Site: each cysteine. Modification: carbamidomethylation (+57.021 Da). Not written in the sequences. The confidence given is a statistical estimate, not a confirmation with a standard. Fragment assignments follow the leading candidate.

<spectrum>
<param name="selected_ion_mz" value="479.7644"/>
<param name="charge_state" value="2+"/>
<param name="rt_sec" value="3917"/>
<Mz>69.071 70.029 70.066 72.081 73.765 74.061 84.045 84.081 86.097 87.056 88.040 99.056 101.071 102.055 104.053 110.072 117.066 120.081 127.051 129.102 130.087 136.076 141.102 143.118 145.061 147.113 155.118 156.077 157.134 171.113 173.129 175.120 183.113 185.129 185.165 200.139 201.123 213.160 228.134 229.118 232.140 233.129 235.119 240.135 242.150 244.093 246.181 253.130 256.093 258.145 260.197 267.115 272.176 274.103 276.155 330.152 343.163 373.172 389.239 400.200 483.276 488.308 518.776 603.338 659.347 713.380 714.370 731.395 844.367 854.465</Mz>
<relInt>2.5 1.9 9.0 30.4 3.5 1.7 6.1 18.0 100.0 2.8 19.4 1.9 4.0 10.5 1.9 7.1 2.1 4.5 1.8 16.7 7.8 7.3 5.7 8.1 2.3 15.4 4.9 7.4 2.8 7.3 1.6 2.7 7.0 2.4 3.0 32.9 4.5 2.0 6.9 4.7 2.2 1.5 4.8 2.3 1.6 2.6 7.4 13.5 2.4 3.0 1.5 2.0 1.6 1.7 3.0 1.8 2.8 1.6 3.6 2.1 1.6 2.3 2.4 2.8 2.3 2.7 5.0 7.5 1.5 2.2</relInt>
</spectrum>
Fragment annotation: 147.113 (y1), 276.155 (y2), 389.239 (y3), 488.308 (y4), 603.338 (y5), 731.395 (y6), 228.134 (b2), 129.102 (y1-H2O), 130.087 (y1-NH3), 258.145 (y2-H2O), 713.380 (y6-H2O), 714.370 (y6-NH3), 87.056 (a1), 200.139 (a2), 185.165 (internal VL-CO), 213.160 (internal VL), 242.150 (internal IQ), 244.093 (internal QD), 343.163 (internal QDV), 72.081 (imm(V)), 84.045 (imm(E-H2O)), 84.081 (imm(K-NH3)), 86.097 (imm(L/I)), 88.040 (imm(D)), 101.071 (imm(Q)), 102.055 (imm(E))
ID: NIQDVLEK (prob. 99%)
Elemental formula: C41H71N11O15
Monoisotopic mass: 957.5131 Da
Precursor error: +1.2 ppm
Intensity explained: 66%
Backbone bonds with an ion: 6 of 7
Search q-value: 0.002
Species: Nematostella vectensis
Measured neutral mass: 957.514 Da

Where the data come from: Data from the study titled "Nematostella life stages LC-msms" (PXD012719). Taxon: Nematostella vectensis. The digestion used trypsin. Which instrument and fragmentation? Q Exactive and HCD.